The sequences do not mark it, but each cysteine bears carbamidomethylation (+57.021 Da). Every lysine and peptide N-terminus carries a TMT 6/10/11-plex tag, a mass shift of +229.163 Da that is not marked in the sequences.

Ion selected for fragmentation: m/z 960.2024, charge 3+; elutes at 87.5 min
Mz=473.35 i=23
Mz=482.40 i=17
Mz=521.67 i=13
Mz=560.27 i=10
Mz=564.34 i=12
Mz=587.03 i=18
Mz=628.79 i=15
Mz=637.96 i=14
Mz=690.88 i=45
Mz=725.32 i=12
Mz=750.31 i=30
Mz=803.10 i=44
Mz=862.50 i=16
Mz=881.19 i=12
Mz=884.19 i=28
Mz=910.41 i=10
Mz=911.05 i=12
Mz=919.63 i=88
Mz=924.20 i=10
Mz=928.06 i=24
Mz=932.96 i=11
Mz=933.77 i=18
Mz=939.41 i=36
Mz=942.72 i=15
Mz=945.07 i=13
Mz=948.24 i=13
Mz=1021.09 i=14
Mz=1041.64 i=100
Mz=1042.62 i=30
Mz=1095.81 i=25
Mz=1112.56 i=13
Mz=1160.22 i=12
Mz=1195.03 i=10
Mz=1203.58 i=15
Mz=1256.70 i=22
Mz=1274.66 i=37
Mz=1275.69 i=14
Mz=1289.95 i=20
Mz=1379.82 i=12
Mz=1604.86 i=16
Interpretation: APQAGAHTPLTPQPGLAPQQQSPK
Est. probability: 99%
Mods: only the fixed ones | Chemical formula: C122[13C]8H210N34[15N]2O37 | Calculated mass: 2877.5867 Da | Precursor error: -0.5 ppm | Cleavages seen: 10 of 23 | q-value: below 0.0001 | Stretches of unproven order: P2-A6, P9-T11, P12-Q13, P14-L16, P18-Q21, P23-K24
Interpreted peaks:
y2 473.35
y3 560.27
y7 1041.64
y8 1112.56
y11 1379.82
y11^2+ 690.88
y13 1604.86
y13^2+ 803.10
y23^2+ 1289.95
b6 725.32
b7 862.50
b8^2+ 482.40
b11 1274.66
b11^2+ 637.96
b13^2+ 750.31
b16^2+ 884.19
b17^2+ 919.63
b21^2+ 1160.22
b22^2+ 1203.58
b11-H2O 1256.70
y15^2+ or b17-H2O^2+ 910.41
b11 M+1 1275.69

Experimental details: The sample was sourced from Homo sapiens. Proteins were digested with trypsin. Instrument = Orbitrap Fusion; fragmentation = CID. MS2 resolution: low (0.5 m/z tolerance).